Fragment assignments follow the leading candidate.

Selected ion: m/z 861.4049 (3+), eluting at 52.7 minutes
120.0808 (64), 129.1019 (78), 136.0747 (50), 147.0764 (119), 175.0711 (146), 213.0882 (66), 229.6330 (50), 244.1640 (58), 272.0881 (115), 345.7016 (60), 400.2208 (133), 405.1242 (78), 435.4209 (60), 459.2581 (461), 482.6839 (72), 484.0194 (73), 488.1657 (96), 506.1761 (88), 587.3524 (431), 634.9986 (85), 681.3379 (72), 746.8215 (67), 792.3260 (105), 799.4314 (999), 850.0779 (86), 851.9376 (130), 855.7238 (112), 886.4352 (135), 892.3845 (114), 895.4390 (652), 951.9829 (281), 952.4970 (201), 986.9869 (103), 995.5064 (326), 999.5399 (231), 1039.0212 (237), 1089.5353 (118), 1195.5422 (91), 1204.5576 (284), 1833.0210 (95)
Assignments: y5 = 459.2581; y6 +K = 587.3524; y8 +PD = 799.4314; y8²⁺ = 400.2208; y10 +TV = 999.5399; y16²⁺ = 851.9376; y17²⁺ +S = 895.4390; y18²⁺ +L = 951.9829; y19²⁺ +S = 995.5064; y20²⁺ +S = 1039.0212; y21²⁺ +T = 1089.5353; y23²⁺ +DD = 1204.5576; b2 +SS = 175.0711; b4 +DD = 405.1242; b5 +T = 506.1761; b15²⁺ = 792.3260; b17²⁺ +TV = 892.3845; y1-H2O = 129.1019; y17-H2O²⁺ = 886.4352; y19-NH3²⁺ = 986.9869; y23-H2O²⁺ = 1195.5422; b3-H2O = 272.0881; b5-H2O = 488.1657; a2 = 147.0764; precursor-NH3³⁺ = 855.7238; PD internal = 213.0882
Top candidate: SSDDTSSLSSNHDHLTVPDKPAGSK
Probability correct: 0.90
Formula: C105H168N32O44 | Calculated mass: 2581.1892 Da | Residues the ladder does not order: S10-L15, T16-V17, P18-D19, P21-K25

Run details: Derived from Homo sapiens. Fragmentation was carried out by HCD.